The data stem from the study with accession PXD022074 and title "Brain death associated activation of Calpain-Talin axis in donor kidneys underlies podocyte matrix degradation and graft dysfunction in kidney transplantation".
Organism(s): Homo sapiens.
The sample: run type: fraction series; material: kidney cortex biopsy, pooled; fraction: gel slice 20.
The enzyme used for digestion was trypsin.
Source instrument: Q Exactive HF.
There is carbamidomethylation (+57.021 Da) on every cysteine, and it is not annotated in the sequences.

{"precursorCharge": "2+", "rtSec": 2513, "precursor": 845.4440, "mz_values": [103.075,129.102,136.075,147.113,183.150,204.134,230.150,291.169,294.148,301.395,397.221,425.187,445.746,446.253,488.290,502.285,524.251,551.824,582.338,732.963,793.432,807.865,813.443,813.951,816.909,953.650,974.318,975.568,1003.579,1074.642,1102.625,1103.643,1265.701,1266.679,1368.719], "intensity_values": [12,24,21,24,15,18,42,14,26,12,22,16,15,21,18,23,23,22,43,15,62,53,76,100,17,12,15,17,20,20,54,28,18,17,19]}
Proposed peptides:
1) RTPVQPNPIVYMM(+15.99)K | 95%
Elemental formula: C75H124N20O20S2 | Theoretical neutral mass: 1688.8742 Da | Matched intensity: 68% | Protein match: NADH dehydrogenase [ubiquinone] 1 beta subcomplex subunit 10 (NDUFB10, O96000) | Precursor neutral mass: 1688.873 Da | Order not shown by the fragments: R1-Q5, P6-N7
Marked peaks:
147.113	y1
294.148	y2
425.187	y3
582.338	b5
793.432	b7
397.221	b7(2+)
445.746	b8(2+)
1003.579	b9
502.285	b9(2+)
1102.625	b10
551.824	b10(2+)
1265.701	b11
129.102	y1-18
230.150	y2-64
524.251	y4-64
1074.642	a10
813.443	p-64(2+)
136.075	immonium Y
813.951	p-64(2+)+i